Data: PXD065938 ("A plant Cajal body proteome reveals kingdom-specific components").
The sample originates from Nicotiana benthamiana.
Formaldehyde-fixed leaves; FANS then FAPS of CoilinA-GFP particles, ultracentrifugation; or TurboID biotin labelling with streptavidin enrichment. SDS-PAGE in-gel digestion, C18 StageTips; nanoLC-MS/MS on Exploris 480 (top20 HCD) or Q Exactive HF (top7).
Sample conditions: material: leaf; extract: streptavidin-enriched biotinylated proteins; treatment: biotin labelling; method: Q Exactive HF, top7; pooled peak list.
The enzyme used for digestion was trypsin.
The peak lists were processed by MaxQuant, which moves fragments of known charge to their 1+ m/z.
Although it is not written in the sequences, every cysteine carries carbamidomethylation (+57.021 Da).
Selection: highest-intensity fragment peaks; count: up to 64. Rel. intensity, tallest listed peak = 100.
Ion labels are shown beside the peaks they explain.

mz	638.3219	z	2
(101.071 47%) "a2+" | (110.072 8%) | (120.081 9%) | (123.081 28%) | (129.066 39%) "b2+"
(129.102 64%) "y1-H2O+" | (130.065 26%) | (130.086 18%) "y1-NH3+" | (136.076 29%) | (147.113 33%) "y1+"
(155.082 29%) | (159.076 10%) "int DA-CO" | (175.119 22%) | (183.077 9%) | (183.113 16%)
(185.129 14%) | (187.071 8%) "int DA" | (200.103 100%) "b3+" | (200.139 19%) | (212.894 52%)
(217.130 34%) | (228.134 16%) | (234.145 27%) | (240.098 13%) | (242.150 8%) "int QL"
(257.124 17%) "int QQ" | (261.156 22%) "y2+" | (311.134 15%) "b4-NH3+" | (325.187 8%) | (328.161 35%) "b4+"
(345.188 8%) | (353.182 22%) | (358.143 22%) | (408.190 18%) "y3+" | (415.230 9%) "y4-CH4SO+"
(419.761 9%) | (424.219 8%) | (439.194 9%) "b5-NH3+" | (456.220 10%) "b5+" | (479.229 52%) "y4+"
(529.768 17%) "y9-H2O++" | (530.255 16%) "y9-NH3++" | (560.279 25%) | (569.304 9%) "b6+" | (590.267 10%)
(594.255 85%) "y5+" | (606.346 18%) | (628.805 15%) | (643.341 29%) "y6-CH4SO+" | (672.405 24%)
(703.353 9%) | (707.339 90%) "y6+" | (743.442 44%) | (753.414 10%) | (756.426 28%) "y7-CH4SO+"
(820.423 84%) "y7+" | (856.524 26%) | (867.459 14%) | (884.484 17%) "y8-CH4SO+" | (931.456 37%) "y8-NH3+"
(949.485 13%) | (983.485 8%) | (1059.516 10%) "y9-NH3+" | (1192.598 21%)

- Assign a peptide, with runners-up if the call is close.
  GAAQQLLDAM(ox)NK
Probability: 99%

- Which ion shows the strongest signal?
  What appears at m/z 200.103 is b3+, namely the first 3 residues (GAA), charge 1+.